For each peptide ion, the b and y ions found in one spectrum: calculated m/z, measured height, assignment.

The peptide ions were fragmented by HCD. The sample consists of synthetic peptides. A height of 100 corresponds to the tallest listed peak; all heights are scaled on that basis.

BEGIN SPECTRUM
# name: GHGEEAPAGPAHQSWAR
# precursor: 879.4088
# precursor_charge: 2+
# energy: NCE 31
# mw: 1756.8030
1177.586 <100> y11
581.231 <33> b6
195.088 <28> b2
1248.623 <26> y12
1009.496 <21> y9
1563.730 <17> y15
510.194 <16> b5
1377.666 <15> y13
952.475 <14> y8
589.297 <12> y11^2
175.119 <11> y1
252.109 <11> b3
1080.533 <11> y10
381.152 <10> b4
782.369 <10> y15^2
850.898 <9> y16^2
647.326 <8> y5
519.267 <6> y4
784.385 <6> y6
1506.708 <6> y14
855.422 <5> y7
806.343 <4> b9
505.252 <3> y9^2
624.815 <3> y12^2
END SPECTRUM

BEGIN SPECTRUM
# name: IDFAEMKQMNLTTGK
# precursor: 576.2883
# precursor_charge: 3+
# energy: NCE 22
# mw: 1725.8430
576.299 <100> y10^2
749.873 <90> y13^2
807.387 <60> y14^2
676.339 <31> y12^2
229.118 <28> b2
640.820 <21> y11^2
376.187 <6> b3
510.779 <4> y9^2
406.230 <3> y4
447.224 <3> b4
519.314 <3> y5
633.357 <3> y6
764.397 <3> y7
305.182 <2> y3
892.456 <2> y8
482.234 <1> b8^2
END SPECTRUM

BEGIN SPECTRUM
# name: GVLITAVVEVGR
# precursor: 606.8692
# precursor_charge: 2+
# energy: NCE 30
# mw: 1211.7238
830.473 <100> y8
270.181 <48> b3
729.425 <38> y7
943.557 <32> y9
658.388 <29> y6
559.320 <22> y5
157.097 <9> b2
460.251 <9> y4
1056.641 <9> y10
331.209 <6> y3
232.140 <4> y2
383.265 <4> b4
484.313 <4> b5
555.350 <3> b6
175.119 <2> y1
654.419 <2> b7
END SPECTRUM

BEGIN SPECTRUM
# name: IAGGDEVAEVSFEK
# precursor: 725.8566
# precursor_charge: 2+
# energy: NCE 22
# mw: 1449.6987
809.404 <100> y7
1266.585 <98> y12
185.128 <55> b2
669.315 <49> y13^2
510.256 <39> y4
908.472 <37> y8
642.309 <32> b7
738.367 <30> y6
633.796 <29> y12^2
1037.515 <22> y9
1337.622 <21> y13
609.324 <20> y5
414.198 <16> b5
543.241 <16> b6
941.457 <16> b10
1209.563 <15> y11
423.224 <11> y3
842.389 <11> b9
1152.542 <10> y10
242.150 <9> b3
713.346 <9> b8
276.155 <8> y2
147.113 <6> y1
299.171 <6> b4
1028.490 <2> b11
1304.600 <2> b13
END SPECTRUM

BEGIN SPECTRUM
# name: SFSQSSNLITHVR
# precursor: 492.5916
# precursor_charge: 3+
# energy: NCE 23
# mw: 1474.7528
621.333 <100> y11^2
235.108 <17> b2
513.788 <17> y9^2
512.294 <10> y4
577.817 <8> y10^2
625.378 <5> y5
1026.569 <4> y9
470.272 <3> y8^2
322.140 <2> b3
411.246 <2> y3
694.868 <2> y12^2
175.119 <1> y1
738.462 <1> y6
939.537 <1> y8
END SPECTRUM

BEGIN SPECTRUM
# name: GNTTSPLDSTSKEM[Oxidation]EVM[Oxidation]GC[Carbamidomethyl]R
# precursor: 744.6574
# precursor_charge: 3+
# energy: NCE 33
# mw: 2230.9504
886.387 <100> y15^2
929.903 <42> y16^2
781.318 <31> y13^2
172.072 <30> b2
980.426 <27> y17^2
723.805 <24> y12^2
273.119 <20> b3
837.860 <16> y14^2
539.206 <14> y4
680.289 <14> y11^2
392.171 <13> y3
1043.396 <10> y8
638.275 <9> y5
629.765 <8> y10^2
767.317 <8> y6
914.353 <8> y7
175.119 <7> y1
949.411 <7> b18^2
1030.950 <7> y18^2
461.199 <5> b5
786.363 <5> b8
920.901 <5> b17^2
1258.522 <5> y10
586.249 <4> y9^2
1171.490 <3> y9
659.810 <2> b13^2
733.327 <2> b14^2
1446.602 <2> y12
335.150 <1> y2
END SPECTRUM

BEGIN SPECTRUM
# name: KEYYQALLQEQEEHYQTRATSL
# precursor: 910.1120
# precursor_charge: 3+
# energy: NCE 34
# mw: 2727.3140
939.489 <100> y8
776.426 <76> y7
1076.548 <63> y9
110.071 <59> immonium H
421.208 <54> b3
258.145 <48> b2
648.367 <48> y6
538.778 <39> y9^2
1009.535 <39> b8
896.451 <35> b7
916.942 <33> y15^2
1205.591 <30> y10
547.320 <28> y5
783.367 <28> b6
1009.003 <24> y17^2
584.271 <22> b4
860.400 <20> y14^2
973.484 <20> y16^2
1334.634 <17> y11
219.134 <15> y2
712.330 <15> b5
603.299 <13> y10^2
796.371 <13> y13^2
1154.564 <11> y19^2
731.850 <9> y12^2
1073.032 <9> y18^2
1236.095 <9> y20^2
132.102 <7> y1
667.820 <7> y11^2
895.423 <7> b14^2
1137.594 <7> b9
356.669 <4> b5^2
392.187 <4> b6^2
448.729 <4> b7^2
505.271 <4> b8^2
1266.636 <4> b10
1462.692 <4> y12
320.182 <2> y3
762.372 <2> b12^2
1300.617 <2> y21^2
END SPECTRUM

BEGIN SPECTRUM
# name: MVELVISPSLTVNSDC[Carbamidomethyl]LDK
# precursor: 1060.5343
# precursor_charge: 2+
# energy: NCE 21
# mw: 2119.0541
1348.641 <100> y12
1435.673 <87> y13
572.311 <72> b5
1548.757 <48> y14
685.395 <43> b6
473.243 <39> b4
772.427 <35> b7
360.159 <13> b3
1647.826 <13> y15
851.356 <10> y7
880.959 <6> y16^2
950.425 <6> y8
231.116 <5> b2
774.882 <5> y14^2
945.480 <5> y17^2
1069.596 <5> b10
674.824 <4> y12^2
1164.557 <4> y10
1251.589 <3> y11
END SPECTRUM

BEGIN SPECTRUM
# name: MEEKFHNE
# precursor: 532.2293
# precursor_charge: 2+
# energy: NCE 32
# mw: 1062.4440
803.368 <100> y6
261.090 <81> b2
399.162 <58> y3
932.411 <54> y7
546.231 <47> y4
674.326 <43> y5
262.103 <32> y2
802.355 <21> b6
458.703 <19> b7^2
466.709 <17> y7^2
665.296 <16> b5
402.188 <13> y6^2
END SPECTRUM

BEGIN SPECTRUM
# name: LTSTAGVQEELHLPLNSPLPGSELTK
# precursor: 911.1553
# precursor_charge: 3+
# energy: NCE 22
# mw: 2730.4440
1129.605 <100> y21^2
1259.163 <52> y24^2
941.530 <49> y9
1051.560 <49> y19^2
895.968 <41> b17^2
731.393 <34> y7
1165.124 <33> y22^2
215.139 <31> b2
676.875 <29> y13^2
474.256 <20> b5
1101.094 <19> y20^2
1215.647 <19> y23^2
987.531 <18> y18^2
1001.036 <18> b19^2
1352.742 <17> y13
630.346 <16> b7
1028.562 <16> y10
1142.605 <14> y11
795.430 <13> b15^2
852.452 <13> b16^2
1379.717 <13> b13
690.362 <12> b13^2
887.447 <12> b9
471.269 <10> y9^2
733.417 <10> y14^2
801.946 <10> y15^2
633.820 <7> b12^2
858.488 <7> y16^2
1121.589 <7> b22^2
1266.632 <6> b12
1309.687 <6> y25^2
403.219 <4> b4
514.785 <4> y10^2
758.404 <4> b8
923.009 <4> y17^2
147.113 <3> y1
531.277 <3> b6
738.888 <3> b14^2
248.160 <2> y2
361.245 <2> y3
944.494 <2> b18^2
1016.490 <2> b10
1255.689 <2> y12
END SPECTRUM

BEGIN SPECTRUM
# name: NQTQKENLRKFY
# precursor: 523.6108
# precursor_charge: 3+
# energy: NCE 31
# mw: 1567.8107
663.862 <100> y10^2
182.081 <45> y1
243.109 <27> b2
613.346 <19> y4
549.309 <17> y8^2
485.261 <11> y7^2
727.891 <11> y11^2
329.150 <8> y2
420.740 <8> y6^2
620.841 <7> b10^2
694.376 <7> b11^2
840.473 <6> y6
969.515 <6> y7
1097.610 <6> y8
344.156 <4> b3
457.245 <3> y3
726.430 <3> y5
363.719 <2> y5^2
556.794 <1> b9^2
END SPECTRUM